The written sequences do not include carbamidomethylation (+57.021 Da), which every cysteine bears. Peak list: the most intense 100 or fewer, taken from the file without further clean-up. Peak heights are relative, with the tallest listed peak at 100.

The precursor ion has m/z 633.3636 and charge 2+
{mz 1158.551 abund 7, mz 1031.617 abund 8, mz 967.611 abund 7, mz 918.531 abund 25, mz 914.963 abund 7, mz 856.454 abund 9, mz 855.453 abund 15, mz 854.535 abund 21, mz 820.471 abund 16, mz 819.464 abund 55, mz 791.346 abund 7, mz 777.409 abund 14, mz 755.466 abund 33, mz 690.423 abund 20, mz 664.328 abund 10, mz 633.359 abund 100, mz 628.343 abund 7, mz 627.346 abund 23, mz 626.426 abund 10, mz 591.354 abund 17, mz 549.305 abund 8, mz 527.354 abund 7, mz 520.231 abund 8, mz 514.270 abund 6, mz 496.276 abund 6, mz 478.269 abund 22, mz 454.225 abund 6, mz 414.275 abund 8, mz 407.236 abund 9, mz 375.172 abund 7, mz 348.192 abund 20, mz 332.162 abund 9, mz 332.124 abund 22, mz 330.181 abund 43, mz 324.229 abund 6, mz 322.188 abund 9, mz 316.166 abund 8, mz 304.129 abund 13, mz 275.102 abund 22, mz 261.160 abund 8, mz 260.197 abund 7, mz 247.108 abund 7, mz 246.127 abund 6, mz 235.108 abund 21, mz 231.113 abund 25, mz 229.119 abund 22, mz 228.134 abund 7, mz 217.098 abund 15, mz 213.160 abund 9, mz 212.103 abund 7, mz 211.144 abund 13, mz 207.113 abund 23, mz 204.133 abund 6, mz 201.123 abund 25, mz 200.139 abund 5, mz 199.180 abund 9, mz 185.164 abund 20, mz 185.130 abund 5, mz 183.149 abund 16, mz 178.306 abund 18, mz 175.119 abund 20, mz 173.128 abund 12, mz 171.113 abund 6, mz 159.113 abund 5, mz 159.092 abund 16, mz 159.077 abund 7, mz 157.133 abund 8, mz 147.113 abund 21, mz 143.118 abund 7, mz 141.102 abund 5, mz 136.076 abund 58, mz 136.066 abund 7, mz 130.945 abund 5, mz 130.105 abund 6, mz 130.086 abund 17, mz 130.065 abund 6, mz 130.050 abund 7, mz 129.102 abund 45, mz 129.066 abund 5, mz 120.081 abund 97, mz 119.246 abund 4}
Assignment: FSLVEVIAM[+15.9949]IK (confidence 99%)
Error: +2.0 ppm | Matched intensity: 51% | Cleavages seen: 9 of 10 | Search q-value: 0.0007
Assignments: y1 (147.113), y2 (260.197), y3 (407.236), y4 (478.269), y5 (591.354), y6 (690.423), y7 (819.464), y8 (918.531), y9 (1031.617), b2 (235.108), b3 (348.192), y1-H2O (129.102), y1-NH3 (130.086), y5-CH4SO (527.354), y6-CH4SO (626.426), y7-CH4SO (755.466), y8-CH4SO (854.535), b2-H2O (217.098), b3-H2O (330.181), a2 (207.113), p²⁺ (633.359), int IAM[+15.9949] (332.162), immonium F (120.081), y7 isotope (820.471)

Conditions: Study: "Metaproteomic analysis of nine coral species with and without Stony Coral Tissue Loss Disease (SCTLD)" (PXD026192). Experimental condition: organism: Meandrina meandrites; material: coral nubbin (tissue with skeleton). Proteins were subjected to digestion with trypsin. Acquisition instrument: Orbitrap Fusion Lumos.